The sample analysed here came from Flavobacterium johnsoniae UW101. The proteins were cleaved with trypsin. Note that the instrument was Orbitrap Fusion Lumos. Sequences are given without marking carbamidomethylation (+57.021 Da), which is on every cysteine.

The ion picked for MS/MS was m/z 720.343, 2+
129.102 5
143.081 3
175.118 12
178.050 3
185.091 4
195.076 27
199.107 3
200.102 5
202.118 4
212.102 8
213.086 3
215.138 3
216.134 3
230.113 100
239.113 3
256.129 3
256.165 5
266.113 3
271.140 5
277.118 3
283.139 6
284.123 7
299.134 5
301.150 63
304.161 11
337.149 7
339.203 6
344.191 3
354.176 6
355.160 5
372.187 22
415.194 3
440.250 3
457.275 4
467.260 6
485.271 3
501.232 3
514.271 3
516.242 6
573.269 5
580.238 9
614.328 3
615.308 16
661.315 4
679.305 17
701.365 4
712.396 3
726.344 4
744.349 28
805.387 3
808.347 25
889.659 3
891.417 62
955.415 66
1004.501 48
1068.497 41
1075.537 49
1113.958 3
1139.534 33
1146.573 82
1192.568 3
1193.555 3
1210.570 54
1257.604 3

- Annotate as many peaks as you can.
  m/z 230.113: b2+
m/z 1146.573: y10-CH4SO+
m/z 955.415: y7+
m/z 301.150: b3+
m/z 891.417: y7-CH4SO+
m/z 1210.570: y10+
m/z 1075.537: y9-CH4SO+
m/z 1004.501: y8-CH4SO+
m/z 1068.497: y8+
m/z 1139.534: y9+
m/z 744.349: b7-NH3+
m/z 808.347: y6+
m/z 372.187: b4+
m/z 679.305: y5+
m/z 615.308: b6-NH3+
m/z 175.118: y1+
m/z 304.161: y2+
m/z 580.238: y4+
m/z 212.102: b2-H2O+
m/z 284.123: b3-NH3+
m/z 283.139: b3-H2O+
m/z 467.260: b5-H2O+
m/z 354.176: b4-H2O+
m/z 516.242: y4-CH4SO+
m/z 355.160: b4-NH3+
m/z 256.165: internal-AAL
m/z 200.102: internal-QA
m/z 271.140: internal-QAA
m/z 457.275: a5+
m/z 202.118: a2+
m/z 1192.568: y10-H2O+
m/z 1193.555: y10-NH3+
m/z 344.191: a4+
m/z 614.328: b6-H2O+
m/z 485.271: b5+
m/z 277.118: internal-FE
m/z 415.194: y3-H2O+
m/z 143.081: internal-AA
m/z 213.086: b2-NH3+

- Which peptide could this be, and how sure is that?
  TQAALFEVM[Oxidation]EER
Est. probability: 99%

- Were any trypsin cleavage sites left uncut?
  It has none.